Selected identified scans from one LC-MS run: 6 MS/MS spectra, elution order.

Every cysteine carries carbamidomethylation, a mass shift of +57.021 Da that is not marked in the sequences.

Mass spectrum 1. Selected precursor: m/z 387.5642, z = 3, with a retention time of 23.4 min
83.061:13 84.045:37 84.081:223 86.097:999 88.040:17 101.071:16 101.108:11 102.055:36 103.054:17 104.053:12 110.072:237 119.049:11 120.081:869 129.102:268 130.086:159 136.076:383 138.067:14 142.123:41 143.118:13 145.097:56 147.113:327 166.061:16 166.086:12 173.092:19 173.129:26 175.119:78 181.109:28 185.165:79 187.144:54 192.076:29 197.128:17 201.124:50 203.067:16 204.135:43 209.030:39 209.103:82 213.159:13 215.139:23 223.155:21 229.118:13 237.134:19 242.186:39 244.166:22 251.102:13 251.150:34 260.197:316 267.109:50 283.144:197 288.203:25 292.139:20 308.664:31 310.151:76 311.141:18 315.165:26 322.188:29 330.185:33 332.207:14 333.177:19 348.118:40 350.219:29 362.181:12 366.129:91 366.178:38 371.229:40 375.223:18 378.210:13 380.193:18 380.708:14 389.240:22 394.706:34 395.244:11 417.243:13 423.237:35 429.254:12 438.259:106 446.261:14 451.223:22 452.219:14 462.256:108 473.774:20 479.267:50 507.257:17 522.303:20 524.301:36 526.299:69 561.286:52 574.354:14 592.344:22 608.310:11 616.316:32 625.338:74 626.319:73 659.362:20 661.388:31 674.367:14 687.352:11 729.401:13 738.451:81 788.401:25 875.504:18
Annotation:
imm(L/I) 86.097
y1 147.113
y2 260.197
y1-18 129.102
imm(H) 110.072
imm(K-17) 84.081
y1-17 130.086
y7^2 438.259
y6 738.451
int TAH 310.151
y4 526.299
a2 187.144
y3-18 371.229
y2-18 242.186
int VHE 366.178
imm(E-18) 84.045
imm(E) 102.055
y9^2 524.301
b4 423.237
int HLV 350.219
int AHL 322.188
b2 215.139
y3 389.240
y8^2 473.774
int TAH-18 292.139
int HEL 380.193
y7 875.504
b2-18 197.128
int HEL-18 362.181
y7-18^2 429.254
a4 395.244
imm(K) 101.108
Sequence: ITAHLVHELK
P(correct): 0.99
Precursor error: -0.5 ppm
Cleavages seen: 8 of 9

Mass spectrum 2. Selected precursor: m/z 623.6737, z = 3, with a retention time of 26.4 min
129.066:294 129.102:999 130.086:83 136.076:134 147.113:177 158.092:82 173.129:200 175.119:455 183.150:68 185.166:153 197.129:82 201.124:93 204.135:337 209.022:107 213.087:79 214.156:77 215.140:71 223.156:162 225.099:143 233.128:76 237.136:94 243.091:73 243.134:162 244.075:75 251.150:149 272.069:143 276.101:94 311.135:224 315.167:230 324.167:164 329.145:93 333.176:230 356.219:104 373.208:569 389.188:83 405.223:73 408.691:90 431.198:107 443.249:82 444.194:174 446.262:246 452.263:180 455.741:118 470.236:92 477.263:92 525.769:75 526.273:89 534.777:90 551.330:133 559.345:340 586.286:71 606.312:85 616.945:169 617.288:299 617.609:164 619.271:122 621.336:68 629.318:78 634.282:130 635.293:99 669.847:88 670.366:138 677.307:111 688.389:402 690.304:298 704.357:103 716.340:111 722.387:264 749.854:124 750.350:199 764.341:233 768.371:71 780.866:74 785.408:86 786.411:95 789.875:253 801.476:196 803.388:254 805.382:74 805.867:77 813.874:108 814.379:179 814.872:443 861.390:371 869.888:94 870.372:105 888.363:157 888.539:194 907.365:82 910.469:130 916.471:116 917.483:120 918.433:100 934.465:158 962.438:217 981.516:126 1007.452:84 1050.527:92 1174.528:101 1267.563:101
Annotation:
y1-18 129.102
y6 688.389
y5 559.345
y2 204.135
b7-17 722.387
y4 446.262
y3 333.176
y3-18 315.167
y7 801.476
b4 452.263
y1 147.113
int VSH 324.167
b5 551.330
b10 910.469
b11 981.516
b10^2 455.741
int LEL 356.219
b12-18 1050.527
b12^2 534.777
b12-18^2 iso1 526.273
y1-17 130.086
int SLEL 443.249
b12-18^2 525.769
b6-17 621.336
Sequence: KVSHVSTGGGASLELLEGK
P(correct): 0.99
Precursor error: -0.6 ppm
Cleavages seen: 11 of 18

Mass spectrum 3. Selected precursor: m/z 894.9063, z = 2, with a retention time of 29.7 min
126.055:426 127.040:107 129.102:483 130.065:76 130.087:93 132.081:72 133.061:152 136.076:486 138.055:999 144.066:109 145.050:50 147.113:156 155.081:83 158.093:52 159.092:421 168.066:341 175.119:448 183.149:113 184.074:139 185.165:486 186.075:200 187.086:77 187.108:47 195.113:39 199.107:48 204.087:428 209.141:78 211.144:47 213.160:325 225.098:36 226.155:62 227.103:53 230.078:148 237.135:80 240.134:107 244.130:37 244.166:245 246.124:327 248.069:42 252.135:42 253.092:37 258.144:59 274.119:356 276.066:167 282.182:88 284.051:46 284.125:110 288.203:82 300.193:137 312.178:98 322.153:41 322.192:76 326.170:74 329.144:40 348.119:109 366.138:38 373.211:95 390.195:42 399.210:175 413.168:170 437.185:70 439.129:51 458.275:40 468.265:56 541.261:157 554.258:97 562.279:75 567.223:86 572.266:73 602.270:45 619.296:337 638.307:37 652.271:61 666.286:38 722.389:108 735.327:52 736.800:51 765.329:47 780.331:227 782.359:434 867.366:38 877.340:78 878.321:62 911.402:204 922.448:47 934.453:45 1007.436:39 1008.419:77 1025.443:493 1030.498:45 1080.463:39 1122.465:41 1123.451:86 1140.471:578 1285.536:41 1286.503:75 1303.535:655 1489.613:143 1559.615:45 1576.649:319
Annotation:
y10 1303.535
y9 1140.471
y8 1025.443
imm(Y) 136.076
a2 185.165
y1 175.119
y6 782.359
imm(W) 159.092
int SW 274.119
y5 619.296
int SW-28 246.124
b2 213.160
y12 1576.649
y7 911.402
y3 399.210
int DN 230.078
y11 1489.613
b3 300.193
y2 312.178
b3-18 282.182
y9-17 1123.451
y8-17 1008.419
y10-17 1286.503
y4 562.279
int SWY 437.185
y10^2 652.271
b4-18 468.265
y1-17 158.093
y11-17^2 736.800
y6-17 765.329
int VS 187.108
y12-17 1559.615
y5-17 602.270
y10-18 1285.536
y9-18 1122.465
int SH 225.098
Sequence: LVSWYDNEYGYSHR
P(correct): 0.99
Precursor error: +4.3 ppm
Cleavages seen: 12 of 13

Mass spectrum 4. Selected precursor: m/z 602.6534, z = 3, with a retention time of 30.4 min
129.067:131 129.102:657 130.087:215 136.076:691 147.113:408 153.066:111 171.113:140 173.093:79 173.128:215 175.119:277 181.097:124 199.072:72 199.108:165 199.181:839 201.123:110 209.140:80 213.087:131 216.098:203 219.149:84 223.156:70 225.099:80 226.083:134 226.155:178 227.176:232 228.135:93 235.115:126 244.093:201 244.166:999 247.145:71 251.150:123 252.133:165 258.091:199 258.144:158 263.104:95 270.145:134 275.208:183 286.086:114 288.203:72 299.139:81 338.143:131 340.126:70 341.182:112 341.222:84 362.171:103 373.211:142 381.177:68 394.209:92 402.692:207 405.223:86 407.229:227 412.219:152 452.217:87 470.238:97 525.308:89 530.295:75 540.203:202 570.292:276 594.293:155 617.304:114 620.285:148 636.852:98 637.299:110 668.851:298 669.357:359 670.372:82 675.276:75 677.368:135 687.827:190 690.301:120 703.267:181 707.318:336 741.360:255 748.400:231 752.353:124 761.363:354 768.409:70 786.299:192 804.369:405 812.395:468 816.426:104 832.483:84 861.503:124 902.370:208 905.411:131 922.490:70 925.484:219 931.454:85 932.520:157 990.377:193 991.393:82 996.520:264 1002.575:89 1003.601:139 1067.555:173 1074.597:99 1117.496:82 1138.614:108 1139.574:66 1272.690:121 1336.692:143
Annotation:
a2 199.181
y1-18 129.102
y7 812.395
y1 147.113
y13^2 iso1 669.357
y13^2 668.851
y9 996.520
y6 741.360
b2 227.176
y7-64 748.400
y8 925.484
y1-17 130.087
y2 275.208
y10 1067.555
int PTA-18 252.133
y9-64 932.520
y5 594.293
int PTAAA 412.219
y13 1336.692
y3-17 373.211
int PTA 270.145
y13-64 1272.690
int PTAA 341.182
y11-64 1074.597
y13-64^2 636.852
b3 341.222
y5-64 530.295
Sequence: IINEPTAAAIAFGM(ox)DKK
P(correct): 0.99
Precursor error: -0.5 ppm
Cleavages seen: 11 of 16

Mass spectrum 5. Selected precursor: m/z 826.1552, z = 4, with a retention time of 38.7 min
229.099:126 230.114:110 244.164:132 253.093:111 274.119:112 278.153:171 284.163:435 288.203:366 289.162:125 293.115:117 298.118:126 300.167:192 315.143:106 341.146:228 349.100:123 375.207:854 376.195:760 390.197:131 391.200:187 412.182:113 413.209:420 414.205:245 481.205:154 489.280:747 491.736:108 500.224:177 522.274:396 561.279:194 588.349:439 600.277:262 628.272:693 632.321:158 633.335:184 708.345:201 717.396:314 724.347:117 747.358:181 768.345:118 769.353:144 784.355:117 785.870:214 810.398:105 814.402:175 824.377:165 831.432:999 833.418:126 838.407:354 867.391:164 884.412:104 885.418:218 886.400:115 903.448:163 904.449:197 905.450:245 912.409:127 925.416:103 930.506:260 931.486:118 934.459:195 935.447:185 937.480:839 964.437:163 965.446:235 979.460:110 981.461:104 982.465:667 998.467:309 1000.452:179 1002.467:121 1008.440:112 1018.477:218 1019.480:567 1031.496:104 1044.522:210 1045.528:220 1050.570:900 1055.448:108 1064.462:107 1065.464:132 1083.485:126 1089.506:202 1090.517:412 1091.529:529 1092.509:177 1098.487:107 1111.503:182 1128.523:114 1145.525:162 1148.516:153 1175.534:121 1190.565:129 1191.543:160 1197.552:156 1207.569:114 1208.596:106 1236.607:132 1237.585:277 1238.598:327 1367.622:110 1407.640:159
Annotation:
y7 831.432
b9 1050.570
b8 937.480
y3 376.195
y4 489.280
b5 628.272
y5 588.349
b7 838.407
y6 717.396
a5 600.277
y8 930.506
y7-17 814.402
b4 481.205
y2 289.162
Sequence: LDDHFPLVIWQTGSGTQTNM(ox)NVNEVISNR
P(correct): 0.90
Precursor error: +2.5 ppm
Cleavages seen: 12 of 28

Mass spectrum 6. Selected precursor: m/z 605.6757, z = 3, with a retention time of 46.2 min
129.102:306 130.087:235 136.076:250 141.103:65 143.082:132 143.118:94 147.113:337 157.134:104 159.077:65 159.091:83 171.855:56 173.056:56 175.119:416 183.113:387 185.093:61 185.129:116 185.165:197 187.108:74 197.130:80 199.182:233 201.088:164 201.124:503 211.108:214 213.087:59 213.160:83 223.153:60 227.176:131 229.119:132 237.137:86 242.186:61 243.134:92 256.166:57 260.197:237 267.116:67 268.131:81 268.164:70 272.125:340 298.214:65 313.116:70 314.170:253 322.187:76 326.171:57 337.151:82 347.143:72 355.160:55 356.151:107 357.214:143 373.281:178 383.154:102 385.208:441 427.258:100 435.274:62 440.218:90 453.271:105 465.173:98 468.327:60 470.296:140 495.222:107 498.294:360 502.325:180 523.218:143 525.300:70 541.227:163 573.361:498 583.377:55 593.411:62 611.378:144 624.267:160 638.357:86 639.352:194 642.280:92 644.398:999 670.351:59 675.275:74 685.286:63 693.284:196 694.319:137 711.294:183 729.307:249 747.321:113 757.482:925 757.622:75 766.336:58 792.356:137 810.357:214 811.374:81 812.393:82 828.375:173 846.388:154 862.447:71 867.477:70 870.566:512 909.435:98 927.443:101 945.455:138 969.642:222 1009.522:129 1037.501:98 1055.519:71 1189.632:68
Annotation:
y6 644.398
y7 757.482
y8 870.566
a2 201.124
y5 573.361
int LAAE 385.208
int VGD 272.125
y1 147.113
y1-18 129.102
int AEL 314.170
b8-18 729.307
y2 260.197
y1-17 130.087
int IL-28 199.182
y9 969.642
b2-18 211.108
int VI-28 185.165
y4 502.325
y3 373.281
b9-18 828.375
int AE 201.088
b6-18 541.227
b9 846.388
b10 945.455
b2 229.119
int AA 143.082
int IL 227.176
int LA 185.129
b8 747.321
int LA-28 157.134
b4-18 383.154
b10-18 927.443
int AELL 427.258
b7-18 642.280
int EL 243.134
int VI 213.160
b3-18 268.131
int SV 187.108
int GT 159.077
int ILA 298.214
y2-18 242.186
int LAA 256.166
int GD 173.056
Sequence: EVGDGTTSVVILAAELLK
P(correct): 0.99
Precursor error: +0.9 ppm
Cleavages seen: 11 of 17

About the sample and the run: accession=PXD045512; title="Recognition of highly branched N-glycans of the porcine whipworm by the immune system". The analysed material came from Trichuris suis. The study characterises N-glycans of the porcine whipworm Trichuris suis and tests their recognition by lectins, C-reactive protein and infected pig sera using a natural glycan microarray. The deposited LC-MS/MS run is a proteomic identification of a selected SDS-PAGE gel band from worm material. The sample was digested using trypsin. Acquisition was done on Q Exactive.